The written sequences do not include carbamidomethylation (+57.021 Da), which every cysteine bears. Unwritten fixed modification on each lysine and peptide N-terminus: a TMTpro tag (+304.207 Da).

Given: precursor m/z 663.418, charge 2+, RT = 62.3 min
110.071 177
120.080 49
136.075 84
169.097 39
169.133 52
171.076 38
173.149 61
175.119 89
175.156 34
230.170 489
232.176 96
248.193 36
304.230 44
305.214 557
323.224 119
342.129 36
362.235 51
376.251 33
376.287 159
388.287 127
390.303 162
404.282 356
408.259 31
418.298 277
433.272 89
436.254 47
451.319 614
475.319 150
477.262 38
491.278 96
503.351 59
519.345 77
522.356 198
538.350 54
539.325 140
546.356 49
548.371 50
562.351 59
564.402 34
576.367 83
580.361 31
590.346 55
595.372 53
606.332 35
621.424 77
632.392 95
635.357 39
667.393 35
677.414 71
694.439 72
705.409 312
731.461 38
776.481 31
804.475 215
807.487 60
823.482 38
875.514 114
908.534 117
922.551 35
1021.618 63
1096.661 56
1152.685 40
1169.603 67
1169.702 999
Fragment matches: 305.214: tag ion, 390.303: a1, 418.298: b1, 451.319: y1, 519.345: b2, 522.356: y2, 548.371: a3, 576.367: b3, 621.424: y3, 677.414: a4, 705.409: b4, 776.481: a5, 804.475: b5, 807.487: y5, 875.514: b6, 908.534: y6
Proposed peptide: LTGEVAK (confidence 98%)
PTMs: only the fixed ones
Formula: C47[13C]14H106N10[15N]4O17
Monoisotopic mass: 1324.8211 Da
Explained intensity: 39%
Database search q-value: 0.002
Source protein: Protein diaphanous homolog 1 (Diaph1, O08808)
Location: 535-541
Protein's organism: Mus musculus
Precursor neutral mass: 1324.821 Da
Order not shown by the fragments: none
Likely co-fragmented peptide: VVEVGSK (2+, m/z 663.42): 503.351: b2, 538.350: y2, 595.372: y3, 632.392: b3, 694.439: y4, 731.461: b4, 823.482: y5, 922.551: y6

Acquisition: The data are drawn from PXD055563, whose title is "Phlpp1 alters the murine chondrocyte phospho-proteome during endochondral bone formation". The analysed material came from Mus musculus. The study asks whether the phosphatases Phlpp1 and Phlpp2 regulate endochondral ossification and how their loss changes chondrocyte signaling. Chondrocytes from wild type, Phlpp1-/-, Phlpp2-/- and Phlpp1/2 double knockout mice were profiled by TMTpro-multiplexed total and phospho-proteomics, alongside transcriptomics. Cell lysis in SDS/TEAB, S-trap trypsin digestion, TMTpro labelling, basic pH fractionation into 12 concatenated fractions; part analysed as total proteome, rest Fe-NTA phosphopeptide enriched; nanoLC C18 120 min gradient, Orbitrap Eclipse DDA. Sample conditions: material: chondrocytes; extract: total protein (unenriched); fraction: 09. Protein digestion was performed with trypsin.